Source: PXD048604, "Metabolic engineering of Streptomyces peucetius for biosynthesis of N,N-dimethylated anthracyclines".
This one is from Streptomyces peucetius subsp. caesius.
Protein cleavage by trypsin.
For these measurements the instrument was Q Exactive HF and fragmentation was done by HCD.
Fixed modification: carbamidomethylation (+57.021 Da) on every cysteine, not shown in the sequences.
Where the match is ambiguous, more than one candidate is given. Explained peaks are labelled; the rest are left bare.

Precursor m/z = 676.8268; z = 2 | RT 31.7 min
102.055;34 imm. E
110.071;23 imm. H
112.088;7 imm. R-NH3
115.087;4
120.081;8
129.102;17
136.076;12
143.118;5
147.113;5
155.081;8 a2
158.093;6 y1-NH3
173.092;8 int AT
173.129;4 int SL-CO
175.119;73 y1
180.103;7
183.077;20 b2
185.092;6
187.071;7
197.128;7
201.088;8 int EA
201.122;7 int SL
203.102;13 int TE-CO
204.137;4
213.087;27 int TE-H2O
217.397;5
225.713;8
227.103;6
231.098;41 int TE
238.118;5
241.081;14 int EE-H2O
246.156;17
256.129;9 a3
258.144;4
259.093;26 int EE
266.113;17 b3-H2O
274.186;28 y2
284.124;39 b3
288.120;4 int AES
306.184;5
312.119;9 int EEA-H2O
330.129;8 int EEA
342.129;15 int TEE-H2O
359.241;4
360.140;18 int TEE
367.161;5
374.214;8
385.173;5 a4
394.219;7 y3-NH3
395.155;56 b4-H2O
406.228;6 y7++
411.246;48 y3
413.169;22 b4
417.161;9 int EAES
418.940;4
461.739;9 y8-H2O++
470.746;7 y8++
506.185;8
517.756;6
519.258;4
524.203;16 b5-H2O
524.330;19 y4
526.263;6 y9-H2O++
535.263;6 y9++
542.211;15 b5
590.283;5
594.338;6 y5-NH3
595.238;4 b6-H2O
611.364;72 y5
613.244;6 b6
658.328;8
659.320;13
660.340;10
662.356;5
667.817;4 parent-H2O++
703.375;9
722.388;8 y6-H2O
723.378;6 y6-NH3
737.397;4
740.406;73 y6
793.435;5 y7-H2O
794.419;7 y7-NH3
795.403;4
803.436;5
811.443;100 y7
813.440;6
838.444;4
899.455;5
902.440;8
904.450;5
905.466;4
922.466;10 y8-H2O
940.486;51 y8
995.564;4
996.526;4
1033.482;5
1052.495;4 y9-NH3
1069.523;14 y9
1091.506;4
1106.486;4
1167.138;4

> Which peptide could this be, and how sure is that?
[Gln->pyro-Glu]-QATEEAESLHVR, probability 99%

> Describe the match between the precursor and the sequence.
Calculation gives m/z 676.8257, hence an error of +1.7 ppm.